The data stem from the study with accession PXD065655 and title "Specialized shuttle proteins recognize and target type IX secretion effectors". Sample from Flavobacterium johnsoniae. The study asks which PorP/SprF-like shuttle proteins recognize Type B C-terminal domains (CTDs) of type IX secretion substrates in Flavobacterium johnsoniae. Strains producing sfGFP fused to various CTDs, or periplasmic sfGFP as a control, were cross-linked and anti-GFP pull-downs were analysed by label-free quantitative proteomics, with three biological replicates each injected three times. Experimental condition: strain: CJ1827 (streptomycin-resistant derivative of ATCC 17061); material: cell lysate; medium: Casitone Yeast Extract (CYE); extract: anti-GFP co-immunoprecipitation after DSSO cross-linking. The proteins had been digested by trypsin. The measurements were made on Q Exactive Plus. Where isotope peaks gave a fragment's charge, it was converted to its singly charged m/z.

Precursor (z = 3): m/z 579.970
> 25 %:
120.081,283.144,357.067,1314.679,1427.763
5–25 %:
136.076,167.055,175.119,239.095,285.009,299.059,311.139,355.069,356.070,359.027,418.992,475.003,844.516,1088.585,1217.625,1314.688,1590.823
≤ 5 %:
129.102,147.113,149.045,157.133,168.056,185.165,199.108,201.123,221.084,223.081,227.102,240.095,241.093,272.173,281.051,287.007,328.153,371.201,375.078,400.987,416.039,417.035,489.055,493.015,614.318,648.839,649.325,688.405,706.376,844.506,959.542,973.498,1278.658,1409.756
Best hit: FYLPEEDRWITLR (very high, 99%)
Mods: none
Molecular formula: C82H120N20O22
Matched intensity: 60%
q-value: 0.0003
Protein: Large ribosomal subunit protein bL28 (rpmB, A5F9Z1)
Position in protein: 38-50
Residues whose order the peaks leave open: R8-L12
Interpreted peaks: 120.081 immonium F, 136.076 immonium Y, 175.119 y1, 199.108 internal PE-CO, 227.102 internal PE, 283.144 a2, 311.139 b2, 648.839 y10-H2O^2, 649.325 y10-NH3^2, 844.516 y6, 959.542 y7, 1088.585 y8, 1217.625 y9, 1314.679 y10, 1409.756 y11-H2O, 1427.763 y11, 1590.823 y12